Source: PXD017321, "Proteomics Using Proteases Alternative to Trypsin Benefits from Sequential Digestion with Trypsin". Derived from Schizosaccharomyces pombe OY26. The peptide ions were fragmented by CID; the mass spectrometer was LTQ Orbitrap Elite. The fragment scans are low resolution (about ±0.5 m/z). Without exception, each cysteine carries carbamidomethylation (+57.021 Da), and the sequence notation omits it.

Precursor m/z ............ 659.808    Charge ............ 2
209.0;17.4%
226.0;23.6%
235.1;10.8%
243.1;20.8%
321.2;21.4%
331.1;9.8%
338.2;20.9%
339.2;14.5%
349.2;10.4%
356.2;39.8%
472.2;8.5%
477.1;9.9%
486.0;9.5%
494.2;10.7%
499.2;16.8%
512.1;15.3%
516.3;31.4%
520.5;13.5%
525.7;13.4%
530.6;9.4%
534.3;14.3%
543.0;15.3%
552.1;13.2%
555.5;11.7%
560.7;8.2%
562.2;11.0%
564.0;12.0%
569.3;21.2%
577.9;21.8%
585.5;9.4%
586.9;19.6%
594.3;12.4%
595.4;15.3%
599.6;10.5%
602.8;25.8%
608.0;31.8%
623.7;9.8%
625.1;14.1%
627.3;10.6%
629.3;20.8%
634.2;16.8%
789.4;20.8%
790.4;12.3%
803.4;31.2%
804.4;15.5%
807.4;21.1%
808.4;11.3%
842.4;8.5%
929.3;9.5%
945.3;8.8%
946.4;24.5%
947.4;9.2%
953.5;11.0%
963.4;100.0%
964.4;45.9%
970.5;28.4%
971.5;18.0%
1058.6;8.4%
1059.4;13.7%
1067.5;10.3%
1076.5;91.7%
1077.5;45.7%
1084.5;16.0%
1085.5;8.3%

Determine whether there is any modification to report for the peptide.
No.

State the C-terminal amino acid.
E = glutamate.

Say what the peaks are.
235.1,y_2 +SE
349.2,y_3 +N
512.1,y_4 +Y
803.4,y_6 +KY
963.4,y_7 +C
1076.5,y_8 +L
602.8,y_9(2+) +K
243.1,b_2 +NK
356.2,b_3 +L
516.3,b_4 +C
807.4,b_6 +KY
970.5,b_7 +Y
1084.5,b_8 +N
331.1,y_3-H2O
494.2,y_4-H2O
945.3,y_7-H2O
1059.4,y_8-NH3
338.2,b_3-H2O
499.2,b_4-NH3
789.4,b_6-H2O
953.5,b_7-NH3
1067.5,b_8-NH3
804.4,y_6+i
808.4,b_6+i
964.4,y_7+i
971.5,b_7+i
1077.5,y_8+i
1085.5,b_8+i

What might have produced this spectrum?
NKLCKYYNSE (confidence 99%)